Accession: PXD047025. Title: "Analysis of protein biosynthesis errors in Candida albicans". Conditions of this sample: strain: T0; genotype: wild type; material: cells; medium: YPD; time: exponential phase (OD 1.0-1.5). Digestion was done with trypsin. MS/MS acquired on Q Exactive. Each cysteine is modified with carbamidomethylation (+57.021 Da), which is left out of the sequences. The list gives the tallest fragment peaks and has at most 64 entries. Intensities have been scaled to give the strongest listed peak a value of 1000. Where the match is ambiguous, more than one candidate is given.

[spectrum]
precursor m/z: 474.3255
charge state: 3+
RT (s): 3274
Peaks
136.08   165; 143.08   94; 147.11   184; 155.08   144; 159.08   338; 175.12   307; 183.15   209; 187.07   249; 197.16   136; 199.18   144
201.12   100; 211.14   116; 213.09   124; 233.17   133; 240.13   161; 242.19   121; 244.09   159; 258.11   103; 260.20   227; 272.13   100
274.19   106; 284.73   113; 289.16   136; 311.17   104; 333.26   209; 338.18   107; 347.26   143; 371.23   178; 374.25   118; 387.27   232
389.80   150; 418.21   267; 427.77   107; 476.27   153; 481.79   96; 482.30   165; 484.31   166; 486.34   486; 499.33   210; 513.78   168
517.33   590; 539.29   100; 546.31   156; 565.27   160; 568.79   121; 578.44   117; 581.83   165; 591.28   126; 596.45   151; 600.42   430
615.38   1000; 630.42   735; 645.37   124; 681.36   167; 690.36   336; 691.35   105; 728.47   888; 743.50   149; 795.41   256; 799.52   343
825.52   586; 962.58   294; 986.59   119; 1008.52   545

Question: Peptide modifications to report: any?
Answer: Nope.

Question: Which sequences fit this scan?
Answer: KLKLIPLEVIVR
Est. probability: 99%
Other candidates: none

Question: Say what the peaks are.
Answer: 175.12: y1; 242.19: b2; 274.19: y2; 347.26: b6++; 387.27: y3; 486.34: y4; 517.33: y9-H2O++; 578.44: b5-H2O; 596.45: b5; 615.38: y5; 728.47: y6; 825.52: y7
Likely also present: DAAAEYAQLLAKR/3 at m/z 473.92, with 187.07: b2; 258.11: b3; 374.25: y3; 600.42: y5; 799.52: y7; 962.58: y8